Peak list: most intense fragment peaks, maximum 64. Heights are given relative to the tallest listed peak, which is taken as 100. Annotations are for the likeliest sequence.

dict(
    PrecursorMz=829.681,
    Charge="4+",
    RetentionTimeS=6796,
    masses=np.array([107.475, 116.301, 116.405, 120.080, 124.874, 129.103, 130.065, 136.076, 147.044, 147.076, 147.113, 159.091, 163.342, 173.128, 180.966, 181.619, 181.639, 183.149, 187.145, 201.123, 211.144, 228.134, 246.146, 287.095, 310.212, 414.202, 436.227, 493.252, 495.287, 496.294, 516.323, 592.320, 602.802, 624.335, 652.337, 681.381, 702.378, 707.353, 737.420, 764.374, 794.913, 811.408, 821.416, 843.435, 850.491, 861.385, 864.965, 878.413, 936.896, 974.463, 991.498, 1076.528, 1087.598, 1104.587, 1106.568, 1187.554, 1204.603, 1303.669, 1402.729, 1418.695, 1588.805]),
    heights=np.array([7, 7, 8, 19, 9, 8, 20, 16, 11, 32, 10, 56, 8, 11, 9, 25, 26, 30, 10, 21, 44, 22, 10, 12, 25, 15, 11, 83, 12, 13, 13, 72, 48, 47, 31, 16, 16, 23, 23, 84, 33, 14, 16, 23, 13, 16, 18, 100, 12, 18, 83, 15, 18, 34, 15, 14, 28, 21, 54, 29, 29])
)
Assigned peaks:
120.080: immonium F
159.091: immonium W
173.128: a2
183.149: PI-CO internal
201.123: b2
211.144: PI internal
228.134: QV internal
310.212: PIV internal
414.202: VGQE internal
436.227: y4
493.252: y5
496.294: VWPI internal
592.320: y6
602.802: b12^2
624.335: PIVGQE internal
652.337: b13^2
707.353: y7
764.374: y8
794.913: b15^2
821.416: b8
843.435: b16^2
861.385: y9-NH3
878.413: y9
974.463: y10-NH3
991.498: y10
1076.528: b11
1104.587: y11
1106.568: b21^2
1187.554: b12-NH3
1204.603: b12
1303.669: b13
1402.729: b14
1418.695: y14
1588.805: b15
Candidate peptides:
1. LSDPTHIGPSAQVVWPIVGQEILNGDVGGGFR: 99%
PTMs: none
Molecular formula: C149H231N41O45
Theoretical neutral mass: 3314.7048 Da
Matched intensity: 75%
Bonds covered: 17 of 31
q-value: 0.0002
Precursor neutral mass: 3314.695 Da
Order not fixed by the main ion series: L1-S2, D3-G8, P9-A11, I17-V18, G19-E21, G29-R32

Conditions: Derived from Arabidopsis thaliana. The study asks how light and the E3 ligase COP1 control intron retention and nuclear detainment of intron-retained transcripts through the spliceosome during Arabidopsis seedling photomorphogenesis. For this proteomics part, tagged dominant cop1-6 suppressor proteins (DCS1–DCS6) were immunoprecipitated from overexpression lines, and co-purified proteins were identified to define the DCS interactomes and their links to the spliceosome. Conditions of this sample: genotype: DCS2 overexpression (YFP tag); treatment: immunoprecipitation bait DCS2 (YFP tag). The proteins underwent trypsin digestion. Note that the data were acquired on Orbitrap Fusion with HCD fragmentation.